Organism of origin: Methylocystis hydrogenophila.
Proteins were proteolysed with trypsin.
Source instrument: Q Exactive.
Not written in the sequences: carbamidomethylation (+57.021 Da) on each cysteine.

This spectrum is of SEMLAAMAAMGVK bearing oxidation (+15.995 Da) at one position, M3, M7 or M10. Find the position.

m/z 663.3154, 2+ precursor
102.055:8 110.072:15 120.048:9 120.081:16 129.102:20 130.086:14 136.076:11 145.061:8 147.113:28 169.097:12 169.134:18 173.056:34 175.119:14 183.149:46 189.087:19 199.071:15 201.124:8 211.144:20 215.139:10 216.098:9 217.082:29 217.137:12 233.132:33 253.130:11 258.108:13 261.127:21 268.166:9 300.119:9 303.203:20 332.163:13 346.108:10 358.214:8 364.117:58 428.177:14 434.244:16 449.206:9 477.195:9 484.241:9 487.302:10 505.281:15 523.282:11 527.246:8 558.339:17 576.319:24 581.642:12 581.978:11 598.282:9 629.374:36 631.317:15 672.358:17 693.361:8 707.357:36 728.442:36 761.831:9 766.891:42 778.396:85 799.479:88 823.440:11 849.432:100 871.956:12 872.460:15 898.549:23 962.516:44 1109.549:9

The peptide is SEM(+15.99)LAAMAAMGVK; the site is M3. Looking at b3 at 364.117, y8 at 778.396 and y9 at 849.432, the match is with M3, not with M7. Placement on M3 fits b3 at 364.117, y8 at 778.396 and y9 at 849.432; placement on M10 does not.

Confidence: 99%
Fragment assignments: [(147.113, "y1"), (303.203, "y3"), (434.244, "y4"), (505.281, "y5"), (576.319, "y6"), (707.357, "y7"), (778.396, "y8"), (849.432, "y9"), (962.516, "y10"), (1109.549, "y11"), (217.082, "b2"), (364.117, "b3"), (129.102, "y1-H2O"), (130.086, "y1-NH3"), (199.071, "b2-H2O"), (300.119, "b3-CH4SO"), (346.108, "b3-H2O"), (484.241, "b5-CH4SO"), (189.087, "a2"), (631.317, "precursor-CH4SO^2"), (332.163, "internal M(+15.99)LA"), (102.055, "imm E")]
Probable co-eluting peptide: DSGPAVAVAAGLAAR [z=2] - y1 175.119, b5 428.177, y5 487.302, b6 527.246, y6 558.339, b7 598.282, y7 629.374, y8 728.442, y9 799.479, y10 898.549